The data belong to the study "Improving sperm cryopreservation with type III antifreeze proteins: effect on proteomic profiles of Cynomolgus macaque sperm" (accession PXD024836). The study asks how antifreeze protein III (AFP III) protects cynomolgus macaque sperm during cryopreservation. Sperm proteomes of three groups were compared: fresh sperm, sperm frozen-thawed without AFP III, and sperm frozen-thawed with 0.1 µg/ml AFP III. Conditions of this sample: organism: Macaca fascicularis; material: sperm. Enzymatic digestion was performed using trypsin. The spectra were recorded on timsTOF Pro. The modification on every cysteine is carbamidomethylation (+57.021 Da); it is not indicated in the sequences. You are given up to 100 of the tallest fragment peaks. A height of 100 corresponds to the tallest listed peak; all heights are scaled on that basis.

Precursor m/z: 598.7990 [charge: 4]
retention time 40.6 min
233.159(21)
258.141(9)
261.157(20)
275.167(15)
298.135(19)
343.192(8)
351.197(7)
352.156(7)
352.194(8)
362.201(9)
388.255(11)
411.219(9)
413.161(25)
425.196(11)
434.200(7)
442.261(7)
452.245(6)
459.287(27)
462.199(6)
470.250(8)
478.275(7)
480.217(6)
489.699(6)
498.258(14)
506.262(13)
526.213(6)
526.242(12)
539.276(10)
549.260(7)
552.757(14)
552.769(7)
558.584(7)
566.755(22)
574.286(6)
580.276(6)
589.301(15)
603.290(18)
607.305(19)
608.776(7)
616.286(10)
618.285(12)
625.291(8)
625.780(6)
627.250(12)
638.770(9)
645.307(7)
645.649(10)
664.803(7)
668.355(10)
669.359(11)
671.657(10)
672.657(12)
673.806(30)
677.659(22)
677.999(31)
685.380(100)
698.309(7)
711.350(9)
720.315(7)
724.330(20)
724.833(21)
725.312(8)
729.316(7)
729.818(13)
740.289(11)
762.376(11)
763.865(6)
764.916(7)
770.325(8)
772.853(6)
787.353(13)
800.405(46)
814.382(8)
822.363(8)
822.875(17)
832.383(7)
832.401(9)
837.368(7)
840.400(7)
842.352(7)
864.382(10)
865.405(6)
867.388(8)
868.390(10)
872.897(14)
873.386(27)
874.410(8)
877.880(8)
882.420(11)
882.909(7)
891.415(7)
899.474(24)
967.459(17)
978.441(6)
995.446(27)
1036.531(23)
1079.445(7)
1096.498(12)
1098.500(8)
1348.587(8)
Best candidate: FLTPGLTHTMEQHVDPEALQK
Certainty: near certain
Mods: none; Formula: C106H166N28O33S; Precursor mass error: -9.3 ppm; Bonds covered: 10 of 20
Ions assigned:
  233.159 a2
  258.141 y2-NH3
  261.157 b2
  275.167 y2
  298.135 internal-PEA
  343.192 y6^2+
  352.156 internal-HVD
  352.194 internal-LTH
  362.201 b3
  388.255 y3
  411.219 internal-PEAL
  413.161 internal-DPEA
  442.261 y4-NH3
  459.287 y4
  480.217 internal-QHVD
  498.258 b5-H2O
  539.276 internal-PEALQ
  574.286 y10-NH3^2+
  645.307 b17^3+
  668.355 y6-NH3
  677.659 y18^3+
  677.999 y18^3+ iso1
  685.380 y6
  711.350 y19^3+
  800.405 y7
  822.875 y14-H2O^2+
  882.420 y15^2+
  899.474 y8
  967.459 b17^2+
  1036.531 y9